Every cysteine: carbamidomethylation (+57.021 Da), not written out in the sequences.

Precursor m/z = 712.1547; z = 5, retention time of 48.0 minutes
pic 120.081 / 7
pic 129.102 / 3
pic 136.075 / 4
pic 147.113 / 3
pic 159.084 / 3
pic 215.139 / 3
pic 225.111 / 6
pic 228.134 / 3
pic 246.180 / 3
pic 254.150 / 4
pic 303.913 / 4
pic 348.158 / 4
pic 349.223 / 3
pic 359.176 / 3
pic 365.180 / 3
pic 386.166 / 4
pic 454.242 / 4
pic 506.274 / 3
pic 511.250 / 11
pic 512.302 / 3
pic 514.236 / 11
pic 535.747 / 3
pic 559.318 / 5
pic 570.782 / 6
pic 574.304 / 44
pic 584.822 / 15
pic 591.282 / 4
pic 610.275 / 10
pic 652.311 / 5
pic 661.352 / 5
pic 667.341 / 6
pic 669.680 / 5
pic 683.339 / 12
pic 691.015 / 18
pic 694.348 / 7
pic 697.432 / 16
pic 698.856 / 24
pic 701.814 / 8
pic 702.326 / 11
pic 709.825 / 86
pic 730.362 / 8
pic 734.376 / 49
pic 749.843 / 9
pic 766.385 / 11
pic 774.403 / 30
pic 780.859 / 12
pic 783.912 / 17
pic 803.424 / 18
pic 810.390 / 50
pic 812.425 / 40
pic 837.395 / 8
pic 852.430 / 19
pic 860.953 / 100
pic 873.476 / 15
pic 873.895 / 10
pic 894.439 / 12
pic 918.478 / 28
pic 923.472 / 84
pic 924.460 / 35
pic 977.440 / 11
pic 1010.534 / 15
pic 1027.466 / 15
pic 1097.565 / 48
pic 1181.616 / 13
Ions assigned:
- 147.113: y_1
- 246.180: y_2
- 559.318: y_5
- 774.403: y_7
- 873.476: y_8
- 1010.534: y_9
- 1097.565: y_10
- 698.856: y_13++
- 734.376: y_14++
- 783.912: y_15++
- 812.425: y_16++
- 860.953: y_17++
- 574.304: y_17+++
- 1027.466: b_9
- 514.236: b_9++
- 570.782: b_10++
- 652.311: b_11++
- 709.825: b_12++
- 129.102: y_1-H2O
- 803.424: y_16-H2O++
- 852.430: y_17-NH3++
- 228.134: int QV
- 254.150: int PGV
- 511.250: int PGVAAD
- 120.081: Imm-F
- 136.075: Imm-Y
Sequence: M[Oxidation]NSQVSHLNLYDLFGTPGVAADISHVNTNAQVK
Certainty: 0.99
PTMs: oxidation on M1; Molecular formula: C154H242N44O51S; Error: -1.3 ppm; Explained intensity: 56%; Protein match: Malate dehydrogenase (PPAR00522_LOCUS17819, A0A6U0Y689); Neutral mass: 3555.737 Da; Order not fixed by the main ion series: M1-N9, L13-T16, A21-I23, N27-T28, N29-Q31

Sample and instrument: The sample is from Polytomella sp. SAG 198.80. Experimental condition: strain: SAG 198.80; material: cells; medium: HAP medium with acetate (1 gC/L); time: exponential growth phase. The proteins were cleaved with trypsin. Mass spectrometer used: Q Exactive HF.